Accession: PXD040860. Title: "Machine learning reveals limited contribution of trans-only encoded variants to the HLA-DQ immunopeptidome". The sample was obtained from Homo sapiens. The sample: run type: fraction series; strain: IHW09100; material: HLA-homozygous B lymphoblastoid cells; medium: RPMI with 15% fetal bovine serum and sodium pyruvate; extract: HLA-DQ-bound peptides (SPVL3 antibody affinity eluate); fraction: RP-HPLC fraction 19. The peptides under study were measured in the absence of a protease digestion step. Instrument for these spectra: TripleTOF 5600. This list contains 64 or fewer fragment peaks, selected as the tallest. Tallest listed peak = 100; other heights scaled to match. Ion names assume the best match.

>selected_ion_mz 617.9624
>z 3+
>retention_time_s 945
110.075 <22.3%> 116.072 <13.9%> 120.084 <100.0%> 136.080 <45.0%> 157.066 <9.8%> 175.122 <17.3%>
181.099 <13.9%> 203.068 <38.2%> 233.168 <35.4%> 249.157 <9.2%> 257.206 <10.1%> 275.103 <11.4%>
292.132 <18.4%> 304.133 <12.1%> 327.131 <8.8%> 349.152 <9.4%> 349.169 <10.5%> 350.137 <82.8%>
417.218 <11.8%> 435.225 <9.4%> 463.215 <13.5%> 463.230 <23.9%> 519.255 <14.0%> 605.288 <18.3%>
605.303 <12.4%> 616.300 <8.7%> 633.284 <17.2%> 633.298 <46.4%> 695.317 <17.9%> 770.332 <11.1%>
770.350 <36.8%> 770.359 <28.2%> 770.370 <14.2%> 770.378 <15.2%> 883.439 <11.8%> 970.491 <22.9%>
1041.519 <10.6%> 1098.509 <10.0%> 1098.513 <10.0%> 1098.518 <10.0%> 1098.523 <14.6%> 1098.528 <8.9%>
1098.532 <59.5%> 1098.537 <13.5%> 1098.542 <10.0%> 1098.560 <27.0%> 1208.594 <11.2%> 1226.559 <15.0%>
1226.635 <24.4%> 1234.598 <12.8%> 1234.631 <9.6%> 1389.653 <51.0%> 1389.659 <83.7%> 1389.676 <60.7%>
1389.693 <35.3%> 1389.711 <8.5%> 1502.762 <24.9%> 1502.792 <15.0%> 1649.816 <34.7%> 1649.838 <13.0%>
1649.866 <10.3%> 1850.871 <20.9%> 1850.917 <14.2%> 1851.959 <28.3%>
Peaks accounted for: 175.122 [y(1) +R], 519.255 [y(4) +QTD], 633.298 [y(5) +N], 770.350 [y(6) +H], 883.439 [y(7) +L], 970.491 [y(8) +S], 1041.519 [y(9) +A], 1098.528 [y(10) +G], 1226.559 [y(11) +Q], 1389.653 [y(12) +Y], 695.317 [y(12)^2], 1502.762 [y(13) +I], 1649.816 [y(14) +F], 203.068 [b(2) +SD], 350.137 [b(3) +F], 463.215 [b(4) +I], 1208.594 [y(11)-H2O], 605.288 [y(11)-NH3^2], 435.225 [a(4)], 349.152 [int. YQG], 120.084 [F immonium]
Best candidate: SDFIYQGASLHNQTDR (confidence 99%)
PTMs: none
Mass error: +5.7 ppm
Explained intensity: 41%
Stretches of unproven order: S1-D2, Q13-D15